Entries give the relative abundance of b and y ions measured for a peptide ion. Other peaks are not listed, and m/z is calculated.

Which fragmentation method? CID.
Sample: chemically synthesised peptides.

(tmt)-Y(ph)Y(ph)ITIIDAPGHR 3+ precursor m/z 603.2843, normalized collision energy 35
175.1190 4 y1
233.6297 9 y4++
269.1483 17 y5++
312.1779 3 y2
326.6617 8 y6++
369.1993 8 y3
383.2037 36 y7++
439.7458 19 y8++
466.2521 82 y4
473.1999 12 b1
490.2696 19 y9++
537.2892 45 y5
546.8116 15 y10++
652.3162 100 y6
668.3265 3 y11++
716.2296 11 b2
765.4002 60 y7
817.3669 15 b11++
829.3136 26 b3
878.4843 5 y8
930.3613 40 b4
1043.4453 44 b5
1156.5294 3 b6
1271.5564 6 b7
1342.5935 1 b8

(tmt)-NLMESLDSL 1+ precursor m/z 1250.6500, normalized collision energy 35
457.2972 8 b2
588.3377 12 b3
717.3802 26 b4
804.4123 22 b5
917.4964 17 b6
1032.5233 100 b7
1119.5553 26 b8

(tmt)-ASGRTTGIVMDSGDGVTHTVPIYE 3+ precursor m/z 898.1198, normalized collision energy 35
311.1237 10 y2
487.2850 2 b8++
521.2606 34 y4
536.8193 3 b9++
601.3619 2 b4
602.3395 2 b10++
620.3290 3 y5
659.8530 24 b11++
687.8304 2 y13++
702.4096 2 b5
703.3690 3 b12++
721.3767 2 y6
731.8797 1 b13++
745.3439 2 y14++
789.3932 43 b14++
803.4573 4 b6
817.9039 12 b15++
858.4356 7 y7
860.4788 5 b7
867.4381 23 b16++
917.9620 14 b17++
945.4511 4 y18++
959.4833 4 y8
973.5628 3 b8
986.4914 16 b18++
995.9750 2 y19++
1037.0153 14 b19++
1046.4988 2 y20++
1058.5516 2 y9
1072.6312 14 b9
1086.5494 100 b20++
1115.5731 7 y10
1153.0601 1 y22++
1191.6179 8 b22++
1196.5760 2 y23++
1203.6718 3 b10
1273.1495 2 b23++
1287.6216 1 y12
1318.6986 7 b11
1374.6536 5 y13
1577.7791 5 b14

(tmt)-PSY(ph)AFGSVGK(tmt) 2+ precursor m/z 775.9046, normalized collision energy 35
376.2757 18 y1
414.2550 5 b2
433.2972 34 y2
447.7660 1 y7++
532.3656 12 y3
619.3976 19 y4
657.2847 9 b3
676.4191 28 y5
728.3218 100 b4
823.4875 18 y6
875.3902 19 b5
894.5247 11 y7
932.4117 12 b6
1019.4437 2 b7
1118.5121 3 b8
1137.5543 5 y8
1175.5336 10 b9
1224.5863 6 y9

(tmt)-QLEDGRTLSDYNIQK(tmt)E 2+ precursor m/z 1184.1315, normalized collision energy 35
358.2288 3 b1
471.3128 5 b2
505.3183 3 y2
600.3555 11 b3
613.3167 1 y8++
615.3380 6 b9++
633.3769 4 y3
672.8515 3 b10++
715.3824 64 b4
720.3826 2 y10++
746.4610 5 y4
754.3831 4 b11++
772.4039 2 b5
798.4332 4 y11++
811.4046 3 b12++
826.9439 100 y12++
860.5039 7 y5
867.9467 5 b13++
884.4574 24 y13++
928.5049 2 b6
931.9760 5 b14++
948.9786 8 y14++
1005.5207 4 y15++
1023.5672 86 y6
1029.5526 5 b7
1110.6049 48 b15++
1138.5941 5 y7
1142.6367 16 b8
1225.6262 6 y8
1229.6687 3 b9
1338.7102 4 y9
1344.6957 51 b10
1439.7579 6 y10
1507.7590 3 b11
1595.8590 2 y11
1621.8019 2 b12
1652.8805 58 y12
1734.8860 3 b13
1767.9075 8 y13
1862.9446 7 b14
1896.9501 1 y14

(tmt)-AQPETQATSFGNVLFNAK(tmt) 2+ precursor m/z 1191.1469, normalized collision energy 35
376.2757 26 y1
429.2659 86 b2
447.3128 30 y2
526.3187 5 b3
561.3558 53 y3
619.8584 2 y9++
655.3613 50 b4
663.3744 1 y10++
708.4242 84 y4
713.8983 1 y11++
749.4168 2 y12++
756.4089 32 b5
813.4460 1 y13++
821.5082 94 y5
884.4675 71 b6
920.5767 36 y6
928.4912 4 y15++
955.5046 68 b7
977.0176 16 y16++
1034.6196 28 y7
1041.0469 4 y17++
1056.5522 56 b8
1091.6411 100 y8
1143.5844 46 b9
1238.7095 53 y9
1290.6527 25 b10
1325.7415 77 y10
1347.6742 16 b11
1426.7892 76 y11
1461.7172 39 b12
1497.8263 67 y12
1560.7855 54 b13
1625.8849 23 y13
1673.8696 45 b14
1726.9325 34 y14
1820.9380 27 b15
1855.9751 5 y15
1934.9810 24 b16
1953.0280 96 y16

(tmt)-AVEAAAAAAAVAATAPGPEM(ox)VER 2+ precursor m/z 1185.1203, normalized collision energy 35
400.2757 4 b2
529.3184 10 b3
600.3555 12 b4
671.3926 17 b5
672.3348 3 y13++
742.4297 25 b6
743.3719 4 y15++
776.3607 2 y6
813.4668 32 b7
814.4091 5 y17++
833.3822 4 y7
884.5039 41 b8
885.4462 6 y19++
930.4349 100 y8
955.5410 42 b9
1001.4720 31 y9
1026.5781 52 b10
1102.5198 26 y10
1125.6465 63 b11
1173.5569 19 y11
1196.6836 33 b12
1244.5940 39 y12
1267.7208 41 b13
1343.6624 18 y13
1368.7684 20 b14
1414.6995 22 y14
1439.8055 4 b15
1485.7366 20 y15
1556.7737 18 y16
1627.8108 14 y17
1698.8479 7 y18
1769.8850 3 y19
1840.9221 4 y20
1969.9647 2 y21

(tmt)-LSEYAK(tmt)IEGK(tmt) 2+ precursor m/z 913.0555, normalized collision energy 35
343.2543 17 b1
376.2757 49 y1
430.2863 14 b2
433.2972 70 y2
516.8445 6 y5++
552.3631 9 y6++
559.3289 44 b3
562.3398 36 y3
575.8472 17 b6++
632.3893 13 b7++
633.8947 30 y7++
675.4238 100 y4
696.9106 31 b8++
698.4160 16 y8++
722.3922 37 b4
725.4213 7 b9++
741.9321 32 y9++
793.4293 22 b5
1032.6818 33 y5
1103.7189 46 y6
1150.6873 57 b6
1263.7712 34 b7
1266.7822 46 y7
1392.8138 66 b8
1395.8248 11 y8
1449.8353 13 b9
1482.8568 38 y9

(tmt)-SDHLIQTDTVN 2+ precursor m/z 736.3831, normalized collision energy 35
398.2318 3 b5++
432.2292 8 b2
462.2610 23 b6++
512.7849 10 b7++
549.2515 8 y5
569.2881 10 b3
570.2983 62 b8++
620.8222 100 b9++
670.3564 69 b10++
677.3101 18 y6
682.3721 23 b4
790.3941 5 y7
795.4562 62 b5
923.5148 31 b6
1024.5625 8 b7
1139.5895 10 b8
1240.6371 5 b9

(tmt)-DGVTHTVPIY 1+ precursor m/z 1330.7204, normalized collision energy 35
402.2186 2 b2
501.2870 9 b3
602.3347 13 b4
729.3930 2 y6
739.3936 21 b5
830.4407 2 y7
840.4413 50 b6
939.5097 100 b7
986.5306 7 y9
1036.5625 4 b8
1149.6465 32 b9

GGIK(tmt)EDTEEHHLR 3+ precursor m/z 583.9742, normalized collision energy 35
175.1190 10 y1
213.1346 2 y3++
228.1343 3 b3
281.6641 9 y4++
288.2030 21 y2
293.1997 4 b4++
346.1854 9 y5++
357.7210 2 b5++
410.7067 1 y6++
415.2345 6 b6++
425.2619 50 y3
461.2305 100 y7++
465.7583 10 b7++
518.7440 24 y8++
530.2796 20 b8++
562.3209 43 y4
594.8009 2 b9++
663.3304 49 b10++
691.3634 28 y5
714.4348 27 b5
731.8598 37 b11++
761.8942 31 y10++
788.4019 57 b12++
818.4362 3 y11++
820.4060 18 y6
829.4617 44 b6
921.4537 27 y7
930.5094 4 b7
1036.4806 8 y8
1059.5520 4 b8
1165.5232 2 y9
1188.5946 6 b9
1325.6534 1 b10

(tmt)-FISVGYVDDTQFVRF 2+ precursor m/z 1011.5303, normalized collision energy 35
322.1874 1 y2
377.2386 16 b1
421.2558 1 y3
456.7323 1 y7++
490.3227 15 b2
568.3242 4 y4
577.3547 25 b3
673.8224 2 y11++
676.4232 16 b4
696.3828 3 y5
723.3566 1 y12++
733.4446 20 b5
797.4304 100 y6
823.4147 6 y14++
896.5079 29 b6
912.4574 64 y7
928.9908 58 b14++
995.5764 12 b7
1027.4844 10 y8
1110.6033 41 b8
1126.5527 11 y9
1225.6302 56 b9
1289.6161 12 y10
1326.6779 2 b10
1346.6376 53 y11
1445.7059 16 y12
1454.7365 5 b11
1532.7380 40 y13
1601.8049 3 b12
1645.8220 17 y14
1700.8733 4 b13

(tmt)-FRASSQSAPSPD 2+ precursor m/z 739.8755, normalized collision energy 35
231.0975 44 y2
318.1296 9 y3
377.2386 7 b1
415.1823 26 y4
453.7534 9 b6++
486.2195 28 y5
497.2694 21 b7++
533.3397 58 b2
573.2515 23 y6
581.3143 35 b9++
604.3768 14 b3
624.8303 86 b10++
673.3568 51 b11++
691.4089 53 b4
701.3101 49 y7
778.4409 12 b5
788.3421 2 y8
875.3741 12 y9
906.4995 26 b6
946.4113 21 y10
993.5315 23 b7
1064.5686 100 b8
1102.5123 5 y11
1248.6534 19 b10